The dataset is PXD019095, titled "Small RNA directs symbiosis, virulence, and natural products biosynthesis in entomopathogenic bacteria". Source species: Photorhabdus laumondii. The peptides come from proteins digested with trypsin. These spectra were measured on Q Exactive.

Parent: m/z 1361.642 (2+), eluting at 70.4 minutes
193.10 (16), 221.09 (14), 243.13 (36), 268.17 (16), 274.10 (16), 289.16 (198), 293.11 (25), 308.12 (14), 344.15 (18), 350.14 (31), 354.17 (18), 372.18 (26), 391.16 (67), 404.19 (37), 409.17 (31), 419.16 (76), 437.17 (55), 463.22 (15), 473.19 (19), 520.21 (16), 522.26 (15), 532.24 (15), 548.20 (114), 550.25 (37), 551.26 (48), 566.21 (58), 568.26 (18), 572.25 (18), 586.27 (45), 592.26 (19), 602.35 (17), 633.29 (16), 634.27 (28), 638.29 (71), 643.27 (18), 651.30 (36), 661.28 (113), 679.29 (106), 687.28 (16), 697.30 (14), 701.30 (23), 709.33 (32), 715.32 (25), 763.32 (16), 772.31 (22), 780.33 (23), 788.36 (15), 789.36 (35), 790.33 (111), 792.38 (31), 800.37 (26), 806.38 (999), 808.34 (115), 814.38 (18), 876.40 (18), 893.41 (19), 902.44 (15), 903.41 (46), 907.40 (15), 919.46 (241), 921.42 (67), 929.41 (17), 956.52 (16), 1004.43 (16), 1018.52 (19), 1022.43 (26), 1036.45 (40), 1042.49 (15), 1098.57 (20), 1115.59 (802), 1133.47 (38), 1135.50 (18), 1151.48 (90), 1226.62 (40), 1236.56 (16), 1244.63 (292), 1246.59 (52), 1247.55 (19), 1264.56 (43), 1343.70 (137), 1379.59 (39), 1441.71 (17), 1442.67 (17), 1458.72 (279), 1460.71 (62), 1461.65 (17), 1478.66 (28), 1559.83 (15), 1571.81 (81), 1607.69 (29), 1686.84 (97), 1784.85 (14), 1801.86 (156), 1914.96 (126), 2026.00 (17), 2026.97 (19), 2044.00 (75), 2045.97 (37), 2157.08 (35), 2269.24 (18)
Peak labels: y2 (289.16); y3 (404.19); y4 (551.26); y5 (638.29); y6 (709.33); y7 (806.38); y8 (919.46); y10 (1115.59); y11 (1244.63); y12 (1343.70); y13 (1458.72); y14 (1571.81); y15 (1686.84); y16 (1801.86); y17 (1914.96); y18 (2044.00); y19 (2157.08); b3 (274.10); b4 (437.17); b5 (566.21); b6 (679.29); b7 (808.34); b8 (921.42); b9 (1036.45); b10 (1151.48); b11 (1264.56); b12 (1379.59); b13 (1478.66); b14 (1607.69); y7-H2O (788.36); y7-NH3 (789.36); y8-NH3 (902.44); y11-H2O (1226.62); y13-NH3 (1441.71); y16-NH3 (1784.85); y18-H2O (2026.00); y18-NH3 (2026.97); b4-H2O (419.16); b5-H2O (548.20); b6-H2O (661.28); b7-H2O (790.33); b8-H2O (903.41); b10-H2O (1133.47); a4 (409.17); a6 (651.30); a7 (780.33); a11 (1236.56); int. GY-CO (193.10); int. GY (221.09); int. EL (243.13); int. YE (293.11); int. SGY (308.12); int. LDD (344.15); int. GYE (350.14); int. ELE-H2O (354.17); int. ELE (372.18); int. GYEL (463.22); int. ELDD (473.19)
Sequences that fit: {"ESGYELELDDIDVEPVLPASFDNR": "high"}
Modifications: none | Molecular formula: C119H180N28O45 | Share of listed intensity explained: 85% | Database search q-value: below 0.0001